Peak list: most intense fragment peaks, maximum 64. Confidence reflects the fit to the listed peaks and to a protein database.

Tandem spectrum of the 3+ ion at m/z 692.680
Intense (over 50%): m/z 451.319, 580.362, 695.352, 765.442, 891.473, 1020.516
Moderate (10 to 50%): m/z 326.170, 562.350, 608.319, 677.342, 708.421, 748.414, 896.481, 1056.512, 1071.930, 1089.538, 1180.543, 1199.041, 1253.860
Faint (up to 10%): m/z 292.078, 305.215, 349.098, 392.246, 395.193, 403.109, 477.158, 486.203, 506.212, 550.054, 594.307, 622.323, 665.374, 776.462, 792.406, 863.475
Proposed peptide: [+304.2071]-STDSPVEC[+57.0215]MGQEK[+304.2071]
Confidence: 99%
Modified residues: a TMTpro tag on the N-terminus, carbamidomethylation on C8 and a TMTpro tag on K13
Formula: C73[13C]14H144N18[15N]4O31S2
Theoretical neutral mass: 2075.0160 Da
Bond coverage: 11 of 12
Protein's organism: Homo sapiens
Assigned peaks: 765.442 = y4 | 1020.516 = b7 | 580.362 = y2 | 451.319 = y1 | 695.352 = b4 | 891.473 = b6 | 677.342 = b4-H2O | 608.319 = b3 | 896.481 = y5 | 708.421 = y3 | 1180.543 = b8 | 748.414 = y4-NH3 | 1056.512 = y6 | 326.170 = internal PVE | 562.350 = y2-H2O | 863.475 = a6 | 792.406 = b5 | 292.078 = internal C[+57.0215]M | 305.215 = whole tag | 392.246 = b1 | 477.158 = internal C[+57.0215]MGQ | 349.098 = internal C[+57.0215]MG | 486.203 = internal PVEC[+57.0215]

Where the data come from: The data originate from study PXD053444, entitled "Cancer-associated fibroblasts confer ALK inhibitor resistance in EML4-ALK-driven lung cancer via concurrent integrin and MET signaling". The biological material was derived from Homo sapiens. The sample: run type: fraction series; extract: whole proteome (no phospho-enrichment); tmt channels: vehicle (DMSO) or ALK inhibitor (AL1), monoculture or coculture with fibroblasts, 4 replicates each; fraction: 07. The digest was prepared with trypsin. Instrument = Q Exactive.